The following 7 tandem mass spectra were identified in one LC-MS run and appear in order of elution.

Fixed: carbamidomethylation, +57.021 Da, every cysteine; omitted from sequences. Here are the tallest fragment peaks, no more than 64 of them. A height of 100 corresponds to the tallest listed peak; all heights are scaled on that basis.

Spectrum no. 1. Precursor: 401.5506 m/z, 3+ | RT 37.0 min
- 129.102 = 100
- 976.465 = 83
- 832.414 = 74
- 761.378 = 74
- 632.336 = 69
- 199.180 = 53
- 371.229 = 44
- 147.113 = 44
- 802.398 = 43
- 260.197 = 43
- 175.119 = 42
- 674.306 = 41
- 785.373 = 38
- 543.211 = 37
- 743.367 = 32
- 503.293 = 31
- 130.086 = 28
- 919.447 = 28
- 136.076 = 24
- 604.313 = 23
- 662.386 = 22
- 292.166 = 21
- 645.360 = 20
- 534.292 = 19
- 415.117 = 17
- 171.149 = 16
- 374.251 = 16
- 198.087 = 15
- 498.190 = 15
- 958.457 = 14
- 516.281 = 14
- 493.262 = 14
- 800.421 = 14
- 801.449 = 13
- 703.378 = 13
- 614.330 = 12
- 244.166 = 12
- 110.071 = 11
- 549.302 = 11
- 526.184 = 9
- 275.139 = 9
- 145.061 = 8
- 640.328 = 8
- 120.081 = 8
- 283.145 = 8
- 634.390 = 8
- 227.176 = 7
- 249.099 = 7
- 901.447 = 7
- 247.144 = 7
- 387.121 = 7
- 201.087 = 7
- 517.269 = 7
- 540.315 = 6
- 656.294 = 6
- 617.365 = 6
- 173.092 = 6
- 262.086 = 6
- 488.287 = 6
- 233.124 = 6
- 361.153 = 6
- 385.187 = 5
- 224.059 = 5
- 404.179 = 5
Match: LIGSAEEEAKR (prob. 99%)
Chemical formula: C50H87N15O19
Precursor neutral mass: 1201.630 Da
Annotation: 976.47 y9; 832.41 y7; 761.38 y6; 632.34 y5; 199.18 a2; 371.23 b4; 175.12 y1; 743.37 y6-H2O; 503.29 y4; 919.45 y8; 374.25 y3; 958.46 y9-H2O; 614.33 y5-H2O; 145.06 int GS; 227.18 b2; 201.09 int AE; 173.09 int AE-CO

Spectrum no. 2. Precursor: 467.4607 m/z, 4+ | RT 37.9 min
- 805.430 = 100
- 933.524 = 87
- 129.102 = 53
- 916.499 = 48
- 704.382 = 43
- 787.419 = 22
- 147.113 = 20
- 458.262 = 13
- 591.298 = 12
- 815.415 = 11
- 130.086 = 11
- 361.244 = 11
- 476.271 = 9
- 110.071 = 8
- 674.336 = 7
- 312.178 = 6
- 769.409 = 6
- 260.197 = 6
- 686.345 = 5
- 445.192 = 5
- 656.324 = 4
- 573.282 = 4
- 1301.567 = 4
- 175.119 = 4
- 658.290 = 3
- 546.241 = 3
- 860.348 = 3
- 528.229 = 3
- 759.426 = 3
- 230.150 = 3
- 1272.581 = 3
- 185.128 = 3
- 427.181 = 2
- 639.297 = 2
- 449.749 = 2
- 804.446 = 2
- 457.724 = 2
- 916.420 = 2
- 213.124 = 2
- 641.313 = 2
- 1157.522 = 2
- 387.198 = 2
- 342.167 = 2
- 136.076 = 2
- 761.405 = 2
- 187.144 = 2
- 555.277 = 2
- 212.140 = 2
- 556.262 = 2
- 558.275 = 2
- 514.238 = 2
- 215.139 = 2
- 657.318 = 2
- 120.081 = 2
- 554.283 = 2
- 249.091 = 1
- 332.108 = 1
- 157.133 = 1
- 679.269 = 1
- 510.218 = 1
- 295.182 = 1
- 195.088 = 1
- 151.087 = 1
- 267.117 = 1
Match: LQDDLHSPTSDGSSDHR (prob. 90%)
Chemical formula: C74H115N25O32
Precursor neutral mass: 1865.814 Da
Annotation: 110.07 immonium H; 312.18 y2; 175.12 y1; 658.29 y6; 860.35 y8; 514.24 y4
Probable second peptide in the scan: KTLDDTLK/2 at m/z 467.27, with 147.11 y1; 230.15 b2; 260.20 y2; 361.24 y3; 458.26 b4; 476.27 y4; 591.30 y5; 674.34 b6; 704.38 y6; 787.42 b7; 805.43 y7

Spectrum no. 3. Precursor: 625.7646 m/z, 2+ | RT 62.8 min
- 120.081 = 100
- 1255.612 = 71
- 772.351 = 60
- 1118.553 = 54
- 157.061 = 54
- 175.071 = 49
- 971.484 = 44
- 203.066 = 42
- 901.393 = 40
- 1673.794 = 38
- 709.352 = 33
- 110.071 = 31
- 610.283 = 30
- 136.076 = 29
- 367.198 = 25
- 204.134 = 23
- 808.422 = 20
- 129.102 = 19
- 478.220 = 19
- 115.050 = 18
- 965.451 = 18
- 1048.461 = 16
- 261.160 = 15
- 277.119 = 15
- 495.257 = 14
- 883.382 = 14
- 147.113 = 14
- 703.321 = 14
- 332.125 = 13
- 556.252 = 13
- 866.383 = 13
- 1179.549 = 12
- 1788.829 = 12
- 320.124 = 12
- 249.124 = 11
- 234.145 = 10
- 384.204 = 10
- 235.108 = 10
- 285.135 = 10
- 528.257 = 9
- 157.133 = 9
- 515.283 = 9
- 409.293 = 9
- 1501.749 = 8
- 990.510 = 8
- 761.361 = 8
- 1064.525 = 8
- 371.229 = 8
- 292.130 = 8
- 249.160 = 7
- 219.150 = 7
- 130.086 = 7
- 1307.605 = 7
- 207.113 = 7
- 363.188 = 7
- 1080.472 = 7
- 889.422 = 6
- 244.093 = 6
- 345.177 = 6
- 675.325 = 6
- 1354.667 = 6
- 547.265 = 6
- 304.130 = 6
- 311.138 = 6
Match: DSFEFFDESK (prob. 99%)
Chemical formula: C57H75N11O21
Precursor neutral mass: 1249.515 Da
Annotation: 120.08 immonium F; 772.35 y6; 175.07 a2; 203.07 b2; 901.39 y7; 129.10 y1-H2O; 1048.46 y8; 883.38 y7-H2O; 147.11 y1; 332.13 b3-H2O; 234.15 y2; 130.09 y1-NH3; 363.19 y3; 345.18 y3-H2O

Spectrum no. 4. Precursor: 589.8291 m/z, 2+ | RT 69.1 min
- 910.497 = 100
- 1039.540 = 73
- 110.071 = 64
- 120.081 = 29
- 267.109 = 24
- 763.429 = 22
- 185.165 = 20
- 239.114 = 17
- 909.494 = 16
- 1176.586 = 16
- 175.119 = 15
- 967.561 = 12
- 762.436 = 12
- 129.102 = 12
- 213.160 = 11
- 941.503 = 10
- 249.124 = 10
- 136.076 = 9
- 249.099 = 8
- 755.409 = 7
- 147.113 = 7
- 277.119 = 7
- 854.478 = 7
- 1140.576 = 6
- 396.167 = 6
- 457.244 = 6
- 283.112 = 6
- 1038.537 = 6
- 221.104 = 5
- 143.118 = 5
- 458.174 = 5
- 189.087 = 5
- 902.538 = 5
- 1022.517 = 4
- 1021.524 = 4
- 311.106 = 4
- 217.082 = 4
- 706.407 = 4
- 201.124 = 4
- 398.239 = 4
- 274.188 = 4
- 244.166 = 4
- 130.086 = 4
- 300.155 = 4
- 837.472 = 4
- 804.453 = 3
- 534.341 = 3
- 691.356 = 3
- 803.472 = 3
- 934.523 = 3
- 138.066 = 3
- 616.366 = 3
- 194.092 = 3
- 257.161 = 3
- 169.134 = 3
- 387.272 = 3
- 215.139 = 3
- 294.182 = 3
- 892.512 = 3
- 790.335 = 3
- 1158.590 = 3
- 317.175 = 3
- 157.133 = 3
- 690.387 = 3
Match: FEVLEGMLIK (prob. 90%)
Chemical formula: C55H91N11O15S
Precursor neutral mass: 1177.644 Da
Annotation: 120.08 immonium F; 129.10 y1-H2O; 249.12 a2; 147.11 y1; 277.12 b2; 902.54 y8; 130.09 y1-NH3; 803.47 y7; 690.39 y6

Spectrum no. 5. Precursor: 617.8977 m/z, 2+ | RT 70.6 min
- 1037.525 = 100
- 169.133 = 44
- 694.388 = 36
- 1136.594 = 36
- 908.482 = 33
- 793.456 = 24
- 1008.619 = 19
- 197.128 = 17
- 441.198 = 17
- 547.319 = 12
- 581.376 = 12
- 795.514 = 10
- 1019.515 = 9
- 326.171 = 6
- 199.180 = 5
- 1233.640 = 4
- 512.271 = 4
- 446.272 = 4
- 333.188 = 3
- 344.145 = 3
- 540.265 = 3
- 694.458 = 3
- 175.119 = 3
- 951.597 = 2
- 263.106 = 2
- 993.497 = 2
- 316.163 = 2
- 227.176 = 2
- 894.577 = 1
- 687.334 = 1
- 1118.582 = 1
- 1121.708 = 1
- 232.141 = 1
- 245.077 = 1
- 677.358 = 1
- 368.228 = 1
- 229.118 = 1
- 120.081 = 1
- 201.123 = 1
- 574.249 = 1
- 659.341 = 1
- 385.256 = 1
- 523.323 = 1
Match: LLGGVTIPVPLR (prob. 90%)
Chemical formula: C58H103N15O14
Precursor neutral mass: 1233.781 Da
Annotation: 1008.62 y10; 581.38 y5; 795.51 y7; 199.18 a2; 694.46 y6; 175.12 y1; 951.60 y9; 227.18 b2; 894.58 y8; 1121.71 y11; 368.23 y3-NH3; 385.26 y3; 523.32 b6-H2O

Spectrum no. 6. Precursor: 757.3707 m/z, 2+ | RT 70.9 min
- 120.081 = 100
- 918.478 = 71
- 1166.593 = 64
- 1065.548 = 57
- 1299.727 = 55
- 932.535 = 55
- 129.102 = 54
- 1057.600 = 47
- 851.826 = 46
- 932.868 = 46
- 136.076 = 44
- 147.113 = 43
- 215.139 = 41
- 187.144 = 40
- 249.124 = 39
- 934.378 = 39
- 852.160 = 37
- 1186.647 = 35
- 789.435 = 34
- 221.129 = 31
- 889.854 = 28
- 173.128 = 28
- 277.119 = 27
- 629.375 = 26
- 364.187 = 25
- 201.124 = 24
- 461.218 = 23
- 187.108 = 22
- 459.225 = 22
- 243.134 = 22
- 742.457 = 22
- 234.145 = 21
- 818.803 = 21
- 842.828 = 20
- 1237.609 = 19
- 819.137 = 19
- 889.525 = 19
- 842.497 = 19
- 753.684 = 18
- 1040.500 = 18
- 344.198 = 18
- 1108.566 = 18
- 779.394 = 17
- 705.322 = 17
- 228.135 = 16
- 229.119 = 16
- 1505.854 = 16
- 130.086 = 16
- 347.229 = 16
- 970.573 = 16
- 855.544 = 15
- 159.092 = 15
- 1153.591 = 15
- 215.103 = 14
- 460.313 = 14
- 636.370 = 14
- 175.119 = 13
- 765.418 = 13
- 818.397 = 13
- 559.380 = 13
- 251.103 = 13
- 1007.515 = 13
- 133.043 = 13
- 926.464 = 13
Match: SICLNFGLADEFK (prob. 99%)
Chemical formula: C68H104N16O21S
Precursor neutral mass: 1512.727 Da
Annotation: 120.08 immonium F; 129.10 y1-H2O; 147.11 y1; 173.13 a2; 201.12 b2; 1040.50 y9; 779.39 y7; 130.09 y1-NH3; 1153.59 y10; 133.04 immonium C(cam); 926.46 y8

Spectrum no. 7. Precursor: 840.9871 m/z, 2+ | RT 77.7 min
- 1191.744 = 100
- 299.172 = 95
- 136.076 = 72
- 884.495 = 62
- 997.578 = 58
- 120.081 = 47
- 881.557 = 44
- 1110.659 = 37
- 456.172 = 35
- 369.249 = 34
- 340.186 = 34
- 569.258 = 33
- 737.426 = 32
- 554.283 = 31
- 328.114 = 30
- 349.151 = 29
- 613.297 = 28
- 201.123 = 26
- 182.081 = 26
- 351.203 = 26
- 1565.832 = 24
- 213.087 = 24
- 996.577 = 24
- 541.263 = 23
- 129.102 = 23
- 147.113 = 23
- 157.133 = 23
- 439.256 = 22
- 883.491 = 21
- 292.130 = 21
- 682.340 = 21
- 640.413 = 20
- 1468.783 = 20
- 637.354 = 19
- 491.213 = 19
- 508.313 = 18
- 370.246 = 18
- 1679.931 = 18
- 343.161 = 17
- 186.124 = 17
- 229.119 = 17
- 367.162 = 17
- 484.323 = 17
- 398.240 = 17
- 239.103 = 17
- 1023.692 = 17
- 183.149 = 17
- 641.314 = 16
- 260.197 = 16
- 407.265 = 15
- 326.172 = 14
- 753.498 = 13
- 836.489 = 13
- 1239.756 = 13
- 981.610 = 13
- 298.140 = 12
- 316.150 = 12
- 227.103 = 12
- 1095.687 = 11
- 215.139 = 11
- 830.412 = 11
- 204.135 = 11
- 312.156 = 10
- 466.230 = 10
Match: DLNFPIEVIGVPIVR (prob. 99%)
Chemical formula: C79H129N19O21
Precursor neutral mass: 1679.960 Da
Annotation: 1191.74 y11; 120.08 immonium F; 201.12 a2; 640.41 y6; 370.25 y3-NH3; 343.16 b3; 229.12 b2; 484.32 y4; 753.50 y7; 981.61 y9
Probable second peptide in the scan: LPDDQLLFVETFLK/2 at m/z 839.46, with 147.11 y1; 260.20 y2; 326.17 b3; 407.27 y3; 508.31 y4; 569.26 b5; 637.35 y5; 682.34 b6; 883.49 y7; 996.58 y8

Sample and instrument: The protein sample was treated with trypsin for digestion. Source instrument: Orbitrap Exploris 480.